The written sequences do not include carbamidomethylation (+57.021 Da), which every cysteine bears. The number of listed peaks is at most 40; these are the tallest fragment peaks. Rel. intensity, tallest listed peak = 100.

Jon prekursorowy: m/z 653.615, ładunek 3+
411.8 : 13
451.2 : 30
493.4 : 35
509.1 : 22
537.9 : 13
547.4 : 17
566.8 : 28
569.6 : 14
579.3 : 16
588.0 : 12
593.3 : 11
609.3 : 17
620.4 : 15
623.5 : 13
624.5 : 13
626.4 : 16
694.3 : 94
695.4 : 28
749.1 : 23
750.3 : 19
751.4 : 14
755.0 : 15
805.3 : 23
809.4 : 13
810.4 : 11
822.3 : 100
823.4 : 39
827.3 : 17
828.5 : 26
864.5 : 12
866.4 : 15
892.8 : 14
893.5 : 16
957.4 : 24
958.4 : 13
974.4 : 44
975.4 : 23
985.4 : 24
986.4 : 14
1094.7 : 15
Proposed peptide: NNSFYSNFYQDQFER
Reliability: 99%
Molecular formula: C88H115N23O29
Calculated monoisotopic mass: 1957.8231 Da
Intensity explained: 67%
Backbone bonds with an ion: 9 of 14
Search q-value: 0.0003
Protein: ATPase dynein-related AAA domain-containing protein (mhp696, Q5ZZL2)
Position in protein: 414-428
Measured neutral mass: 1957.823 Da
Residues whose order the peaks leave open: N1-F4, Y5-N7
Marked peaks: y6 822.3 | y5 694.3 | b8 974.4 | y6 M+1 823.4 | y7++ 493.4 | y3 451.2 | y8++ 566.8 | y5 M+1 695.4 | b13++ 828.5 | y7 985.4 | b8 M+1 975.4 | y6-NH3 805.3 | y11++ 749.1 | b7 827.3 | y4 579.3 | b12++ 755.0 | y7 M+1 986.4 | b9++ 569.6 | b14++ 892.8 | y6++ 411.8

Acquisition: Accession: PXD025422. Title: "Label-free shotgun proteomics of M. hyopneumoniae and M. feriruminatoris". Organisms in this study: Mesomycoplasma hyopneumoniae 232 and Mycoplasma feriruminatoris. The proteins underwent trypsin digestion. Which instrument and fragmentation? LTQ Orbitrap Velos and CID. Fragment masses are of low resolution, good to about 0.5 m/z.